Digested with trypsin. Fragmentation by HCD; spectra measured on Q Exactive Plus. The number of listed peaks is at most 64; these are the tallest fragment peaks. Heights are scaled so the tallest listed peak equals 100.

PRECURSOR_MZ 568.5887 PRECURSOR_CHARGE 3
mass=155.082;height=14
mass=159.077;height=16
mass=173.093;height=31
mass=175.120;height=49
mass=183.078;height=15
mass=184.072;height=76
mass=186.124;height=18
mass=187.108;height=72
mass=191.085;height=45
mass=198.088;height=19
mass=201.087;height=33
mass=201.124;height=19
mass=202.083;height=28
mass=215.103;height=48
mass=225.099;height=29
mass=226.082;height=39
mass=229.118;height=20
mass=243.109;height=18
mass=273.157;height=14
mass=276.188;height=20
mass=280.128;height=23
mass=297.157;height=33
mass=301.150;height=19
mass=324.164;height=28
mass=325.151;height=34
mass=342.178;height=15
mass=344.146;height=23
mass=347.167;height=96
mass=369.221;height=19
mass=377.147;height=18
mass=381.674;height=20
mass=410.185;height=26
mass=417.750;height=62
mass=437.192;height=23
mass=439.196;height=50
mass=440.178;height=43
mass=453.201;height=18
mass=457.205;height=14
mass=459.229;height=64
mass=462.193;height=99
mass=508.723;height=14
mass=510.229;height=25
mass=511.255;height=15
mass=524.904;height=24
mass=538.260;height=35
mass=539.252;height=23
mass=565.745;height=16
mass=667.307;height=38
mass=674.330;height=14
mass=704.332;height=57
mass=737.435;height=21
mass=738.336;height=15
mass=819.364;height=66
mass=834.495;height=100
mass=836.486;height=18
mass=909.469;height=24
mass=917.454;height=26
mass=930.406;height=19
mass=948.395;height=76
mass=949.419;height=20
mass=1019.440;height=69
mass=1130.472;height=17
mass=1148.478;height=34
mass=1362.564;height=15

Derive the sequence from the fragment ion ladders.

The precursor ion at m/z 568.5887 carries charge 3+, so its neutral mass is 1702.744 Da.

y series, C-terminal residue first, counted from water plus a proton (19.018):
y1 175.120: +156.102 = R
y3 347.167: +172.047 = a gap consistent with D + G
y4 462.193: +115.026 = D
y ion 704.332: +242.139 = a gap consistent with E + L/I, or K + N
y ion 819.364: +115.032 = D
y ion 948.395: +129.031 = E
y ion 1019.440: +71.045 = A
y ion 1148.478: +129.038 = E
y ion 1362.564: +214.086 = a gap consistent with D + V
Mass difference, last y ion to MH+: 341.19 = a gap, not read here

With a proton (1.007) as the starting point, the b ladder from the N-terminus reads:
b2 243.109: +242.102 = a gap consistent with N + Q
b3 342.178: +99.069 = V
b4 457.205: +115.027 = D

Joining the ladders at b 457.205 and y 1148.478: 99.08 = V

Reading, N- to C-terminus: (242.102 Da)VDVEAED(242.139 Da)D(172.047 Da)R (unresolved stretches are given as masses).

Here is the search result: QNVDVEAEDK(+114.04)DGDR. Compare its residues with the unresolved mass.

Gap 242.102 -> QN (242.102)
Gap 242.139 -> K(+114.04) (242.138)
Gap 172.047 -> GD (172.048)
Whole peptide: calculated 1702.739 Da, measured 1702.744.

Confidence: almost certain
Fragment assignments: 173.093 [int EA-CO], 175.120 [y1], 183.078 [int EA-H2O], 187.108 [int VD-CO], 201.087 [int EA], 201.124 [int VE-CO], 215.103 [int VD], 225.099 [b2-H2O], 226.082 [b2-NH3], 229.118 [int VE], 243.109 [b2], 324.164 [b3-H2O], 325.151 [b3-NH3], 342.178 [b3], 344.146 [int DVE], 347.167 [y3], 410.185 [y6^2], 439.196 [b4-H2O], 440.178 [b4-NH3], 457.205 [b4], 462.193 [y4], 510.229 [y8^2], 538.260 [b5-H2O], 539.252 [b5-NH3], 565.745 [y9-H2O^2], 667.307 [b6-H2O], 704.332 [y5], 738.336 [b7-H2O], 819.364 [y6], 930.406 [y7-H2O], 948.395 [y7], 1019.440 [y8], 1130.472 [y9-H2O], 1148.478 [y9], 1362.564 [y11]